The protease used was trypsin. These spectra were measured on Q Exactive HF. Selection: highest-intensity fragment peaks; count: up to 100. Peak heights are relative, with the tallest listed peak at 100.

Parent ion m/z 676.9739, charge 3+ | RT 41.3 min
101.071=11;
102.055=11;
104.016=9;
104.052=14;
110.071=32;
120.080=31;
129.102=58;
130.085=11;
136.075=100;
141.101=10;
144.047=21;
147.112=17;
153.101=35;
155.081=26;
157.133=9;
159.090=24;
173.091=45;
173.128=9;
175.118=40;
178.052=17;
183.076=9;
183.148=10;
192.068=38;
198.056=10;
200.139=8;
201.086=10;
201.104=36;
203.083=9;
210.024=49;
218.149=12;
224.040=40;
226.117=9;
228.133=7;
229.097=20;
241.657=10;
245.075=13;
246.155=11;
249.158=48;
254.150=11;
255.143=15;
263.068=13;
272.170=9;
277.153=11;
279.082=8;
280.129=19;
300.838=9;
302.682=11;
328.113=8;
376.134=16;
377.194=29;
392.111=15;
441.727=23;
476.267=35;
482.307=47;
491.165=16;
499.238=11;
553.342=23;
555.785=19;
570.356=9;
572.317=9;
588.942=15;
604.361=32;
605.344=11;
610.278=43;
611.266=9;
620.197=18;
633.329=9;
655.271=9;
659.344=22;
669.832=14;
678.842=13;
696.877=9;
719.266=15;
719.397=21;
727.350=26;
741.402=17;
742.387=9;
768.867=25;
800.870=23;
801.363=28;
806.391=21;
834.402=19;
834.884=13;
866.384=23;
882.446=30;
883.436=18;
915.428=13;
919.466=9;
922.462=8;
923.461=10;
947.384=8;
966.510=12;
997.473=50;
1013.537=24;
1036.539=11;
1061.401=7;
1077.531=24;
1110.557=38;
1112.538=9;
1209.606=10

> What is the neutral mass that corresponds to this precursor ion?
2027.900 Da [(m/z − 1.00728) × 3].

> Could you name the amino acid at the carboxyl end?
R = arginine.

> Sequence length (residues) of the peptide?
Peptide length = 17 residues.

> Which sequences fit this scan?
EAPMM[+15.9949]DEVLDYDKVMAR (95%)

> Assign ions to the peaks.
- y1, 175.118
- y2, 246.155
- y3, 377.194
- y4, 476.267
- y5, 604.361
- y5++, 302.682
- y7, 882.446
- y7++, 441.727
- y8, 997.473
- y8++, 499.238
- y9, 1110.557
- y9++, 555.785
- y11++, 669.832
- y12++, 727.350
- y13++, 800.870
- y14++, 866.384
- y15+++, 610.278
- b2, 201.086
- y13-CH4SO++, 768.867
- b2-H2O, 183.076
- b3-H2O, 280.129
- a1, 102.055
- a2, 173.091
- int PMM[+15.9949], 376.134
- int M[+15.9949]DE, 392.111
- int PMM[+15.9949]DEV, 719.266
- immonium M, 104.052
- immonium Y, 136.075
Another precursor seems to contribute: YLGTIM[+15.9949]SPWAAK (2+), giving y1 147.112, y2 218.149, b2 277.153, y5 572.317, y6 659.344, y8 919.466, y10 1077.531